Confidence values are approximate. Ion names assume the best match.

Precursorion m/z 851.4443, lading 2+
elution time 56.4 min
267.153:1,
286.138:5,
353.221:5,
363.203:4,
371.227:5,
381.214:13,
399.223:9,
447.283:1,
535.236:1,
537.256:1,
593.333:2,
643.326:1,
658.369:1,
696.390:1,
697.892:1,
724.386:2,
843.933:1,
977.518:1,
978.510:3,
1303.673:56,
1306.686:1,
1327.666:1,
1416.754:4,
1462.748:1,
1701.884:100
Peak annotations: 593.333 (y5), 978.510 (y8 +QQE), 1303.673 (y11 +PEV), 1416.754 (y12 +I), 286.138 (b3 +TPS), 399.223 (b4 +I), 724.386 (b7 +PEV), 1327.666 (b12), 643.326 (y11-H2O^2), 381.214 (b4-H2O), 371.227 (a4), 696.390 (a7), 1701.884 (precursor)
Leading candidate: TPSIPEVQQEFASLR (prob. 0.90)
Chemical formula: C75H120N20O25 | Intensity explained: 90% | Bond coverage: 5 of 14 | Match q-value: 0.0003 | Protein: Ferritin (SAMN05444388_109126, A0A1M5S586) | Protein positions: 79-93 | Cleavage: one end was not made by the enzyme

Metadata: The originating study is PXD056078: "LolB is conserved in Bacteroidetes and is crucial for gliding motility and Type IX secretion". Species of origin: Flavobacterium johnsoniae. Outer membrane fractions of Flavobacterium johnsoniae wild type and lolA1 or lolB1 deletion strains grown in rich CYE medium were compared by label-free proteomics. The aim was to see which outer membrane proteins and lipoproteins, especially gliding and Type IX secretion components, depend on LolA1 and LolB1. Enzymatic digestion was performed using trypsin. Instrument = timsTOF Pro.